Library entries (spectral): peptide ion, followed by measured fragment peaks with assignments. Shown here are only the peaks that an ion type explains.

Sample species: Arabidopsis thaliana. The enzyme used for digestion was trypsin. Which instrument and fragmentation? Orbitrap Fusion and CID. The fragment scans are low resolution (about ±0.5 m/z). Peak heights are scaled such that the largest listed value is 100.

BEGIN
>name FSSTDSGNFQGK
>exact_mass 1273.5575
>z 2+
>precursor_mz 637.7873
m/z,INTENSITY,annotation
207.07,10,a2
235.07,14,b2
315.25,11,y3-17
423.20,67,b4
424.18,10,b4 M+1
479.11,21,y4
520.68,37,y10^2+
538.21,29,b5
539.17,10,b5 M+1
593.48,16,y5
625.39,15,b6
628.77,100,parent-18^2+
650.43,17,y6
737.36,50,y7
738.24,10,y7 M+1
852.48,42,y8
953.38,33,y9
1040.60,44,y10
1041.47,15,y10 M+1
1071.48,18,b10
END
Confidence: firm